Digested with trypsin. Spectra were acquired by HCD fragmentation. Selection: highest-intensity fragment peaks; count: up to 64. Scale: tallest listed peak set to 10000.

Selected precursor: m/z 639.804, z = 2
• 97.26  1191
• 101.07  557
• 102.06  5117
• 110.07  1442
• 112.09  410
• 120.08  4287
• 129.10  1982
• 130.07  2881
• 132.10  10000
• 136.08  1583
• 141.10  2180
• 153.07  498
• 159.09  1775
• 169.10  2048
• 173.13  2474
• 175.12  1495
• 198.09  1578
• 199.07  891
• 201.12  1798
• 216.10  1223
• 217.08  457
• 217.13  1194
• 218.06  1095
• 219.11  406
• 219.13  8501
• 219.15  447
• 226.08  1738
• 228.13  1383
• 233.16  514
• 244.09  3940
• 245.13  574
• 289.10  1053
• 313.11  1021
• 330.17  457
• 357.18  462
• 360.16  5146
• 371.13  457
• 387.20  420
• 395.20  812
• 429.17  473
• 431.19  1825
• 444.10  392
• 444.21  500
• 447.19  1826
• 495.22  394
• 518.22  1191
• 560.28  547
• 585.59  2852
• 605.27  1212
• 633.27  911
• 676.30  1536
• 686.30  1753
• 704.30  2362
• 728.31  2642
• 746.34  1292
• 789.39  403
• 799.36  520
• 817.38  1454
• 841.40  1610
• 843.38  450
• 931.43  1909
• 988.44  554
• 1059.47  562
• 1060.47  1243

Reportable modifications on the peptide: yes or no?
No reportable modification.

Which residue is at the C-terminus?
That is leucine or isoleucine (L/I).

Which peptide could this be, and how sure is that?
APFDSWLNESL 99%

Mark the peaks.
132.10	y1
219.13	y2
360.16	internal-PFD
102.06	Imm-E
120.08	Imm-F
244.09	internal-NE
704.30	b6
141.10	a2
169.10	b2
931.43	b8
447.19	internal-PFDS
431.19	b4
201.12	y2-H2O
159.09	Imm-W
686.30	b6-H2O
226.08	internal-NE-H2O
676.30	a6
817.38	b7
228.13	internal-LN
1060.47	b9
216.10	internal-NE-CO
217.13	internal-PF-CO
518.22	b5
633.27	internal-PFDSW
199.07	internal-ES-H2O
245.13	internal-PF
444.21	y4-H2O
357.18	internal-LNE
217.08	internal-ES
330.17	y3-H2O
387.20	internal-SWL
789.39	a7